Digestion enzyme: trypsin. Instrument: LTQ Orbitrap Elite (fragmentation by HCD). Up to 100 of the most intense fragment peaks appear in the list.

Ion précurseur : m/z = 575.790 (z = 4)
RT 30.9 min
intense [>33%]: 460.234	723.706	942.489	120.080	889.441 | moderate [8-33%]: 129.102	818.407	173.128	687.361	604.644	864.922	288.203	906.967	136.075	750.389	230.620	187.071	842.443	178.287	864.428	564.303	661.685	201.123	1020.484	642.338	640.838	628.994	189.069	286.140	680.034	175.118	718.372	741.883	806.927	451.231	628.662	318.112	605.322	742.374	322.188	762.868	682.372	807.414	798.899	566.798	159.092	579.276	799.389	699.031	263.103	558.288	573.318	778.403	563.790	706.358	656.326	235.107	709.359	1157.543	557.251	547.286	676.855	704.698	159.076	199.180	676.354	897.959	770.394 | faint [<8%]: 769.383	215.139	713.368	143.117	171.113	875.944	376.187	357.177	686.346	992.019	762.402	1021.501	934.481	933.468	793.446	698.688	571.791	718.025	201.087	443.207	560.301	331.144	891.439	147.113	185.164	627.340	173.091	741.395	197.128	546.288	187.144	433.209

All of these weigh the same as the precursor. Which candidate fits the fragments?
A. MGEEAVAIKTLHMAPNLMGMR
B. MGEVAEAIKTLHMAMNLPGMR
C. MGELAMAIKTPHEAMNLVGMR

Best fit: B
Series b and y, matched ions: 20 for A, 28 for B and 14 for C.

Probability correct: 0.99
Explained peaks: internal VA-28 = 143.117; internal GE-28 = 159.076; internal VA = 171.113; internal AE-28 = 173.091; y_1 = 175.118; internal GE = 187.071; internal TL-28 = 187.144; b_2 = 189.069; internal TL-18 = 197.128; internal AE = 201.087; internal TL = 215.139; y_4^2+ = 230.620; internal GEV = 286.140; b_3 = 318.112; internal GEVA = 357.177; y_4-17 = 443.207; y_4 = 460.234; b_11-17^2+ = 563.790; y_5 = 573.318; y_10^2+ = 579.276; y_17^3+ = 628.662; y_17^3+ isotope = 628.994; b_12^2+ = 640.838; y_18^3+ = 661.685; y_12^2+ = 686.346; y_6 = 687.361; y_19^3+ = 704.698; b_13^2+ = 706.358; b_20^3+ = 709.359; y_20^3+ = 723.706; b_14^2+ = 741.883; y_13^2+ = 750.389; y_14^2+ = 806.927; y_7 = 818.407; y_15^2+ = 842.443; b_16^2+ = 864.428; b_16^2+ isotope = 864.922; y_8 = 889.441; y_16-18^2+ = 897.959; y_16^2+ = 906.967; y_17-18^2+ = 933.468; y_17^2+ = 942.489; y_18^2+ = 992.019; y_9 = 1020.484; y_10 = 1157.543